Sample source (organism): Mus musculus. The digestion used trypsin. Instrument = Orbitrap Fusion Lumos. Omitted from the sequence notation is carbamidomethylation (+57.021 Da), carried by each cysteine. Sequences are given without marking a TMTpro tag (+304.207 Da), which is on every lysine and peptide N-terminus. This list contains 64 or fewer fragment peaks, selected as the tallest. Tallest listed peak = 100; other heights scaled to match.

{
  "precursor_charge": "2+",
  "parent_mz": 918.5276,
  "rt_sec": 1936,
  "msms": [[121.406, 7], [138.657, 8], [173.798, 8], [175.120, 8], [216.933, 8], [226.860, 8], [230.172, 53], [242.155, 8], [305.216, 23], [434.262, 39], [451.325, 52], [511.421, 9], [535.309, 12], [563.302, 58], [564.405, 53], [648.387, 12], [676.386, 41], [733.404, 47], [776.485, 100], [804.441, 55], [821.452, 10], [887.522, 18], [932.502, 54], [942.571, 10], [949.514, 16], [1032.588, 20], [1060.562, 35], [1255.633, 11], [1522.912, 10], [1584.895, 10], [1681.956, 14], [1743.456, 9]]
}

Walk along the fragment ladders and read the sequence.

Precursor at m/z 918.5276 and 2+, hence neutral mass 1835.041 Da.

With water plus a proton (19.018) as the starting point, the y ladder from the C-terminus reads:
y1 451.325: +432.307 = K(+304.21)
y2 564.405: +113.080 = L/I
y4 776.485: +212.080 = a gap (could be D + P, in either order)
y6 1032.588: +256.103 = tentatively Q + Q
The gap from the last y ion to the whole peptide (MH+) is 803.46, which corresponds to an unread stretch

The b ions, taken from the N-terminus, build up from a proton (1.007):
b1 434.262: +433.255 = E with the terminal +304.21
b2 563.302: +129.040 = E
b3 676.386: +113.084 = L/I
b4 733.404: +57.018 = G
b5 804.441: +71.037 = A
b6 932.502: +128.061 = Q
b7 1060.562: +128.060 = Q

Reading, N- to C-terminus: EELGAQQ(212.080 Da)LK (unresolved stretches are given as masses). Mass does not tell L from I, so L stands for either.

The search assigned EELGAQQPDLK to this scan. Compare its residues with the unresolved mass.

- PD: calculated 212.080, observed 212.080
Its calculated mass is 1835.029 Da, and the precursor gives 1835.041.

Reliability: firm
Fragment assignments: 451.325 is y1+ +K, 564.405 is y2+ +L, 776.485 is y4+ +PD, 1032.588 is y6+ +QQ, 434.262 is b1+ +E, 563.302 is b2+ +E, 676.386 is b3+ +L, 733.404 is b4+ +G, 804.441 is b5+ +A, 932.502 is b6+ +Q, 1060.562 is b7+ +Q, 887.522 is y5-NH3+, 1255.633 is b9-NH3+, 535.309 is a2+, 648.387 is a3+, 305.216 is whole tag